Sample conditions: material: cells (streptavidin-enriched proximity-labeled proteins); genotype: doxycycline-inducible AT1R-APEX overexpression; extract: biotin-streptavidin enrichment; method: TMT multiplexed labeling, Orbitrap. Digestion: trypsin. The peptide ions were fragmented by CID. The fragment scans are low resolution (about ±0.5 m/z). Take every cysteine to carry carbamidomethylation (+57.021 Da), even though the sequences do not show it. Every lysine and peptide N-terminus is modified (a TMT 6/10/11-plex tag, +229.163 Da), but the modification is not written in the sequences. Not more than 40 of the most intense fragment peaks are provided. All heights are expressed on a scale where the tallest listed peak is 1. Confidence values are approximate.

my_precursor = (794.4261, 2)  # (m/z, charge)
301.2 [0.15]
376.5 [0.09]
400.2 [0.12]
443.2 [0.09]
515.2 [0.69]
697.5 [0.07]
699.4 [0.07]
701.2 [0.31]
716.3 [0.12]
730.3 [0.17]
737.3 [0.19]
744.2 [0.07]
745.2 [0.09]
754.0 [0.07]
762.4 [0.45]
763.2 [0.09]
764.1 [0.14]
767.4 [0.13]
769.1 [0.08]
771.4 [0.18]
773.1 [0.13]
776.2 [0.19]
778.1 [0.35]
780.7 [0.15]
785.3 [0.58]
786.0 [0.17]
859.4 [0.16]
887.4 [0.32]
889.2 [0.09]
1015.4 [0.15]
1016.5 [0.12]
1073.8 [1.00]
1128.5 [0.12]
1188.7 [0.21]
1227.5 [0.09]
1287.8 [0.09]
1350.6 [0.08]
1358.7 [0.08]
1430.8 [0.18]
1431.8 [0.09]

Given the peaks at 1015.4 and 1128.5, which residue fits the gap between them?
With a residue mass of 113.1, leucine or isoleucine (L/I) matches the gap of 113.1.

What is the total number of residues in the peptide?
A total of 12 residues.

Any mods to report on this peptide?
Modifications to report: none.

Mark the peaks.
301.2 b1 | 400.2 b2 | 443.2 y4-NH3 | 515.2 b3 | 701.2 y6 or b5 | 785.3 precursor-H2O 2+ | 859.4 a6 | 887.4 y7 | 1015.4 b7 | 1073.8 y9 | 1128.5 b8 | 1188.7 y10 | 1227.5 b9 | 1287.8 y11

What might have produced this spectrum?
AVDGEWQIVGER (confidence 99%)